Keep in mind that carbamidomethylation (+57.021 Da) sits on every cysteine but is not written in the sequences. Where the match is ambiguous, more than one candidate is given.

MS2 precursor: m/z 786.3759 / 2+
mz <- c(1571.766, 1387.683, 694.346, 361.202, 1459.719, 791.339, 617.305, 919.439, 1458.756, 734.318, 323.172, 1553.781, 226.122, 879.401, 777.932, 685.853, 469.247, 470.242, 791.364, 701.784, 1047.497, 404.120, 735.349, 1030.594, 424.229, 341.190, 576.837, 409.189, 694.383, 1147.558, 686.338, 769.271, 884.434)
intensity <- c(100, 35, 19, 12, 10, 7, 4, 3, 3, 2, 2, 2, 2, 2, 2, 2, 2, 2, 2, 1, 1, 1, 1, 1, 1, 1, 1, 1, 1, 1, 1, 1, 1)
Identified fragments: 226.122 = int(APG); 361.202 = y2; 469.247 = int(PGSVQ); 617.305 = y10^2; 694.346 = y12^2; 734.318 = y5; 791.339 = y6; 919.439 = y7; 1047.497 = y8; 1387.683 = y12; 1571.766 = precursor
Peptide matches:
1. (ac)-AAPGSVQKGDEEWR (99%)
Formula: C67H102N20O24
Bond coverage: 7 of 13
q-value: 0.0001
Neutral mass: 1570.737 Da
Order taken from the database: A1-A2, P3-G4, S5-V6, D10-E12, W13-R14

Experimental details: The material is from Arabidopsis thaliana. Recorded for this sample: material: seedlings; time: 10 days; extract: anti-GFP immunoprecipitation. Protease used: trypsin. Spectra were recorded on timsTOF Pro using CID fragmentation.